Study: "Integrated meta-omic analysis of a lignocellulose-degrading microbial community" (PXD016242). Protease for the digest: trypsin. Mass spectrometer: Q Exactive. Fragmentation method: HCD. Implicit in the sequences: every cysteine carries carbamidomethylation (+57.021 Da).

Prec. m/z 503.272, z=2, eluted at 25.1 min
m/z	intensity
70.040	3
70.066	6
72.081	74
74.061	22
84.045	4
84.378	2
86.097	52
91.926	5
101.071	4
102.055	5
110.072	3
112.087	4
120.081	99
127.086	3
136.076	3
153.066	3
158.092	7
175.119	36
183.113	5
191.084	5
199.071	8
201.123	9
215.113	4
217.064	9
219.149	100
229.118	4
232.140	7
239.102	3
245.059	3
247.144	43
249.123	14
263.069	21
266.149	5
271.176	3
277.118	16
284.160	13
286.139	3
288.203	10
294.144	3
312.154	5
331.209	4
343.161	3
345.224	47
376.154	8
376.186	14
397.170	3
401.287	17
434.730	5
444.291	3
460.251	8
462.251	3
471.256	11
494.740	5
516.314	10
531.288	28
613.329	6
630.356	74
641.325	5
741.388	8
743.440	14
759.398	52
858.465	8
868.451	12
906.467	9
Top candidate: VFEVADLGR
How sure: very high
Not ruled out: -
Modified residues: none
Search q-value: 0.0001
Species: Coprothermobacter proteolyticus
Observed mass: 1004.529 Da
Stretches of unproven order: none
Identified fragments: 72.08 is V immonium, 84.05 is E-H2O immonium, 86.10 is L/I immonium, 102.06 is E immonium, 112.09 is R-NH3 immonium, 120.08 is F immonium, 158.09 is y1-NH3, 175.12 is y1, 201.12 is internal EV-CO, 215.11 is y2-NH3, 219.15 is a2, 229.12 is internal EV, 232.14 is y2, 247.14 is b2, 249.12 is internal FE-CO, 266.15 is y5++, 277.12 is internal FE, 286.14 is internal VAD, 345.22 is y3, 376.19 is b3, 460.25 is y4, 531.29 is y5, 613.33 is y6-NH3, 630.36 is y6, 741.39 is y7-H2O, 759.40 is y7, 906.47 is y8
Probably mixed in: M[Oxidation]DINDLLR/2 at m/z 503.26, with 263.07 is b2, 288.20 is y2, 376.15 is b3, 401.29 is y3, 516.31 is y4, 743.44 is y6, 858.47 is y7